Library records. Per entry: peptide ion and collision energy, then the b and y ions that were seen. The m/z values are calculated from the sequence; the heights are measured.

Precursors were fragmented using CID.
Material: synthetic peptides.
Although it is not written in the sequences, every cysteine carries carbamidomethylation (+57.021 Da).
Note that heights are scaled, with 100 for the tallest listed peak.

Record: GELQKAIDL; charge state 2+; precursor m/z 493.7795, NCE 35
[
187.071 = 10.2 (b2)
247.129 = 60.2 (y2)
278.658 = 0.1 (b5++)
280.176 = 0.1 (y5++)
300.155 = 10.2 (b3)
314.177 = 0.2 (b6++)
344.205 = 0.3 (y6++)
360.213 = 6.5 (y3)
370.719 = 3.5 (b7++)
400.747 = 35.4 (y7++)
428.214 = 36.9 (b4)
428.232 = 36.9 (b8++)
431.250 = 4.2 (y4)
465.269 = 16.8 (y8++)
556.309 = 5.1 (b5)
559.345 = 18.1 (y5)
627.346 = 13.8 (b6)
687.404 = 18.9 (y6)
740.430 = 100.0 (b7)
800.488 = 15.1 (y7)
855.457 = 32.5 (b8)
929.530 = 0.1 (y8)
]

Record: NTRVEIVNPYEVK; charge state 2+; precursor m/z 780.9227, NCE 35
[
246.181 = 9.5 (y2)
357.201 = 7.1 (b6++)
372.199 = 6.2 (b3)
375.195 = 7.7 (y6++)
375.224 = 7.7 (y3)
463.756 = 4.2 (b8++)
471.267 = 2.7 (b4)
481.271 = 0.7 (y8++)
512.283 = 5.4 (b9++)
538.287 = 4.1 (y4)
545.793 = 1.3 (y9++)
593.814 = 5.6 (b10++)
595.327 = 1.7 (y10++)
600.310 = 18.7 (b5)
635.340 = 39.9 (y5)
658.336 = 12.4 (b11++)
673.377 = 2.5 (y11++)
707.870 = 6.7 (b12++)
713.394 = 15.2 (b6)
723.901 = 1.2 (y12++)
749.383 = 34.6 (y6)
812.462 = 44.2 (b7)
848.451 = 8.2 (y7)
926.505 = 100.0 (b8)
961.535 = 9.8 (y8)
1023.558 = 2.7 (b9)
1090.578 = 6.0 (y9)
1186.621 = 15.3 (b10)
1189.646 = 7.6 (y10)
1315.664 = 57.9 (b11)
1345.747 = 0.3 (y11)
1414.733 = 26.1 (b12)
]

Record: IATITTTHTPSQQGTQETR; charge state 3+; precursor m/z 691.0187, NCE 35
[
267.138 = 0.7 (y4++)
276.167 = 6.3 (y2)
286.176 = 4.5 (b3)
346.172 = 1.2 (y6++)
399.260 = 4.3 (b4)
405.209 = 3.9 (y3)
410.201 = 5.0 (y7++)
420.235 = 0.7 (b8++)
474.231 = 2.0 (y8++)
500.308 = 4.1 (b5)
519.285 = 2.6 (b10++)
533.268 = 5.1 (y4)
562.801 = 3.8 (b11++)
566.273 = 13.5 (y10++)
601.356 = 4.9 (b6)
616.797 = 16.8 (y11++)
626.830 = 13.8 (b12++)
634.315 = 12.8 (y5)
685.326 = 0.5 (y12++)
691.337 = 0.7 (y6)
702.403 = 1.7 (b7)
719.370 = 7.1 (b14++)
735.850 = 13.9 (y13++)
769.894 = 2.4 (b15++)
786.374 = 27.7 (y14++)
819.396 = 15.1 (y7)
833.923 = 3.7 (b16++)
836.898 = 100.0 (y15++)
839.462 = 6.0 (b8)
893.440 = 27.1 (y16++)
898.445 = 6.6 (b17++)
940.510 = 10.1 (b9)
943.964 = 74.4 (y17++)
947.454 = 3.9 (y8)
948.969 = 3.2 (b18++)
979.482 = 8.3 (y18++)
1034.486 = 1.9 (y9)
1037.563 = 1.2 (b10)
1124.595 = 1.0 (b11)
1131.539 = 3.5 (y10)
1232.587 = 0.3 (y11)
1252.653 = 2.3 (b12)
1380.712 = 0.2 (b13)
]

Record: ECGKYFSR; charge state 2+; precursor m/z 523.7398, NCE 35
[
175.119 = 12.4 (y1)
238.102 = 2.1 (b4++)
262.151 = 15.6 (y2)
290.081 = 18.7 (b2)
347.102 = 3.4 (b3)
350.692 = 5.7 (y5++)
379.203 = 9.0 (y6++)
393.168 = 2.9 (b6++)
409.219 = 43.4 (y3)
459.219 = 100.0 (y7++)
475.197 = 12.7 (b4)
572.283 = 84.7 (y4)
638.260 = 3.8 (b5)
700.378 = 11.0 (y5)
757.399 = 55.6 (y6)
785.329 = 4.7 (b6)
872.361 = 8.7 (b7)
917.430 = 6.9 (y7)
]

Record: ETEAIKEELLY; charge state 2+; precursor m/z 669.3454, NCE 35
[
231.098 = 2.9 (b2)
295.165 = 25.2 (y2)
360.140 = 2.5 (b3)
401.203 = 1.0 (b7++)
408.249 = 4.6 (y3)
431.177 = 9.7 (b4)
454.260 = 0.6 (y7++)
465.724 = 1.7 (b8++)
522.266 = 44.9 (b9++)
537.292 = 2.6 (y4)
544.261 = 44.2 (b5)
554.300 = 2.9 (y9++)
578.808 = 100.0 (b10++)
604.824 = 1.6 (y10++)
672.356 = 1.1 (b6)
794.429 = 56.2 (y6)
801.399 = 3.7 (b7)
907.513 = 13.3 (y7)
930.441 = 12.5 (b8)
978.551 = 8.5 (y8)
1043.526 = 75.0 (b9)
1107.593 = 5.5 (y9)
1156.610 = 45.8 (b10)
]

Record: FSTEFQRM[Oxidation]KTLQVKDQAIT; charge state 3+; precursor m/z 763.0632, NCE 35
[
233.150 = 1.9 (y2)
235.108 = 3.3 (b2)
304.187 = 1.0 (y3)
336.155 = 1.1 (b3)
338.187 = 0.7 (y6++)
432.245 = 3.6 (y4)
451.751 = 1.0 (y8++)
465.198 = 4.0 (b4)
508.293 = 1.9 (y9++)
522.234 = 1.6 (b8++)
547.272 = 3.2 (y5)
586.282 = 13.3 (b9++)
612.266 = 5.4 (b5)
622.864 = 5.2 (y11++)
636.806 = 44.9 (b10++)
675.367 = 21.0 (y6)
693.348 = 40.4 (b11++)
740.325 = 9.3 (b6)
774.432 = 17.6 (y13++)
774.436 = 17.6 (y7)
806.911 = 54.0 (b13++)
838.462 = 12.1 (y14++)
870.959 = 53.3 (b14++)
896.426 = 15.8 (b7)
902.494 = 18.5 (y8)
911.996 = 18.7 (y15++)
928.472 = 45.3 (b15++)
976.517 = 6.9 (y16++)
992.501 = 28.0 (b16++)
1015.578 = 14.0 (y9)
1027.041 = 14.1 (y17++)
1028.020 = 100.0 (b17++)
1043.462 = 8.6 (b8)
1070.557 = 4.1 (y18++)
1084.562 = 60.4 (b18++)
1116.626 = 8.4 (y10)
1171.556 = 4.7 (b9)
1244.721 = 0.9 (y11)
1272.604 = 1.4 (b10)
1385.688 = 1.6 (b11)
1513.747 = 0.6 (b12)
1612.815 = 0.6 (b13)
]

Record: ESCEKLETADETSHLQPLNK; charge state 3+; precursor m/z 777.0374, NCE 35
[
261.156 = 14.8 (y2)
300.179 = 0.7 (y5++)
374.171 = 5.3 (b6++)
374.240 = 5.3 (y3)
377.113 = 2.3 (b3)
425.251 = 14.6 (y7++)
438.692 = 0.5 (b7++)
468.767 = 6.9 (y8++)
471.293 = 100.0 (y4)
489.216 = 2.5 (b8++)
519.291 = 11.1 (y9++)
524.734 = 1.1 (b9++)
582.248 = 22.7 (b10++)
583.812 = 26.4 (y10++)
599.351 = 15.9 (y5)
634.250 = 3.1 (b5)
641.325 = 9.7 (y11++)
646.769 = 5.2 (b11++)
676.844 = 5.3 (y12++)
697.293 = 4.8 (b12++)
712.435 = 38.2 (y6)
727.368 = 29.5 (y13++)
740.809 = 7.6 (b13++)
747.334 = 12.1 (b6)
791.889 = 14.4 (y14++)
848.431 = 53.9 (y15++)
849.494 = 29.4 (y7)
865.881 = 23.7 (b15++)
876.377 = 11.1 (b7)
912.479 = 35.5 (y16++)
929.910 = 92.5 (b16++)
936.526 = 15.6 (y8)
977.424 = 16.4 (b8)
978.436 = 9.6 (b17++)
1034.978 = 30.2 (b18++)
1037.574 = 12.0 (y9)
1048.462 = 8.0 (b9)
1057.015 = 1.7 (y18++)
1163.489 = 13.1 (b10)
1166.616 = 4.2 (y10)
1281.643 = 3.4 (y11)
1292.531 = 6.8 (b11)
1352.680 = 1.0 (y12)
1393.579 = 2.6 (b12)
1453.728 = 1.0 (y13)
1480.611 = 3.6 (b13)
1582.771 = 0.1 (y14)
]

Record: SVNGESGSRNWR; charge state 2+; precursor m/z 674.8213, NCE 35
[
301.151 = 14.1 (b3)
358.172 = 3.5 (b4)
361.198 = 15.1 (y2)
388.202 = 6.5 (y6++)
431.718 = 100.0 (y7++)
437.704 = 0.9 (b9++)
475.241 = 30.3 (y3)
487.215 = 10.1 (b5)
496.239 = 4.6 (y8++)
524.750 = 11.5 (y9++)
574.247 = 9.6 (b6)
581.771 = 24.9 (y10++)
587.765 = 3.0 (b11++)
631.268 = 13.2 (b7)
631.305 = 13.2 (y11++)
631.342 = 13.2 (y4)
718.300 = 5.2 (b8)
718.374 = 5.2 (y5)
775.396 = 4.1 (y6)
862.428 = 11.0 (y7)
874.401 = 16.3 (b9)
988.444 = 25.8 (b10)
991.470 = 1.2 (y8)
1048.492 = 2.0 (y9)
1162.535 = 1.4 (y10)
1174.524 = 32.5 (b11)
]

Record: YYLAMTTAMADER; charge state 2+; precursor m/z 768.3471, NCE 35
[
304.162 = 21.9 (y2)
327.134 = 33.3 (b2)
397.179 = 1.7 (y7++)
419.188 = 20.4 (y3)
440.218 = 24.2 (b3)
490.226 = 30.6 (y4)
511.255 = 18.9 (b4)
513.223 = 2.2 (y9++)
605.284 = 14.0 (y11++)
621.266 = 66.5 (y5)
642.296 = 42.7 (b5)
686.815 = 4.9 (y12++)
692.303 = 58.2 (y6)
743.343 = 25.8 (b6)
793.351 = 56.5 (y7)
844.391 = 17.3 (b7)
894.399 = 100.0 (y8)
915.428 = 25.3 (b8)
1025.439 = 72.5 (y9)
1046.469 = 15.2 (b9)
1096.476 = 57.6 (y10)
1117.506 = 13.3 (b10)
1209.560 = 41.5 (y11)
1232.533 = 7.4 (b11)
1361.575 = 3.8 (b12)
1372.624 = 1.7 (y12)
]

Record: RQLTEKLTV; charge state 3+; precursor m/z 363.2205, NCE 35
[
118.086 = 6.9 (y1)
143.087 = 0.5 (b2++)
199.629 = 1.3 (b3++)
219.134 = 3.1 (y2)
250.153 = 34.3 (b4++)
285.167 = 7.9 (b2)
295.181 = 3.1 (y5++)
314.674 = 3.7 (b5++)
332.218 = 2.7 (y3)
378.722 = 1.0 (b6++)
398.251 = 11.0 (b3)
402.247 = 2.0 (y7++)
435.264 = 8.0 (b7++)
460.313 = 5.2 (y4)
466.277 = 0.9 (y8++)
485.788 = 100.0 (b8++)
499.299 = 4.1 (b4)
589.356 = 24.9 (y5)
628.341 = 3.7 (b5)
690.403 = 3.1 (y6)
756.436 = 0.2 (b6)
803.487 = 0.1 (y7)
]

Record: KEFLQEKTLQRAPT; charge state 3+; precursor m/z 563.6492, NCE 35
[
203.110 = 0.1 (b3++)
217.118 = 3.9 (y2)
258.145 = 2.2 (b2)
288.155 = 1.1 (y3)
323.682 = 0.3 (b5++)
343.203 = 2.9 (y6++)
388.203 = 2.0 (b6++)
393.727 = 2.4 (y7++)
405.213 = 1.2 (b3)
444.257 = 4.8 (y4)
452.250 = 0.8 (b7++)
457.775 = 2.8 (y8++)
502.774 = 4.0 (b8++)
518.297 = 6.8 (b4)
522.296 = 2.9 (y9++)
572.315 = 12.4 (y5)
586.325 = 4.4 (y10++)
623.346 = 1.0 (b10++)
642.867 = 9.8 (y11++)
646.356 = 2.0 (b5)
685.399 = 16.1 (y6)
701.396 = 2.5 (b11++)
716.401 = 52.3 (y12++)
736.915 = 10.1 (b12++)
775.398 = 4.9 (b6)
780.923 = 100.0 (y13++)
785.441 = 4.1 (b13++)
786.447 = 24.4 (y7)
903.493 = 8.0 (b7)
914.542 = 1.8 (y8)
1004.541 = 0.2 (b8)
1043.584 = 1.1 (y9)
1117.625 = 0.3 (b9)
1171.643 = 0.3 (y10)
1245.684 = 0.1 (b10)
1284.727 = 0.1 (y11)
]

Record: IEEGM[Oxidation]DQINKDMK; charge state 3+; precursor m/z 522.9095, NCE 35
[
197.094 = 1.4 (y3++)
243.134 = 18.2 (b2)
261.141 = 4.5 (y4++)
278.153 = 12.5 (y2)
318.163 = 0.3 (y5++)
372.177 = 3.5 (b3)
393.180 = 0.9 (y3)
429.198 = 5.1 (b4)
438.734 = 4.7 (y7++)
496.247 = 6.3 (y8++)
569.765 = 1.7 (y9++)
576.233 = 1.8 (b5)
598.276 = 13.5 (y10++)
635.318 = 1.4 (y5)
645.288 = 37.8 (b11++)
662.797 = 100.0 (y11++)
691.260 = 2.8 (b6)
710.808 = 2.3 (b12++)
727.319 = 37.1 (y12++)
819.319 = 0.7 (b7)
876.461 = 2.3 (y7)
932.403 = 3.2 (b8)
1046.446 = 0.1 (b9)
1174.541 = 0.1 (b10)
]

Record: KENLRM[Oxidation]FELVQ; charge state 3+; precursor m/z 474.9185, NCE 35
[
147.076 = 9.7 (y1)
243.140 = 0.1 (b4++)
246.145 = 2.3 (y2)
258.145 = 0.1 (b2)
321.190 = 0.1 (b5++)
359.229 = 0.6 (y3)
372.188 = 0.1 (b3)
394.708 = 0.1 (b6++)
468.242 = 0.6 (b7++)
469.742 = 0.1 (y7++)
485.272 = 0.1 (b4)
488.271 = 0.1 (y4)
526.284 = 0.1 (y8++)
532.763 = 2.3 (b8++)
583.305 = 0.3 (y9++)
589.305 = 12.3 (b9++)
635.340 = 0.1 (y5)
638.840 = 100.0 (b10++)
782.375 = 0.1 (y6)
788.408 = 0.1 (b6)
935.477 = 0.1 (b7)
938.476 = 0.1 (y7)
1064.519 = 0.1 (b8)
1165.603 = 0.1 (y9)
1177.603 = 0.1 (b9)
]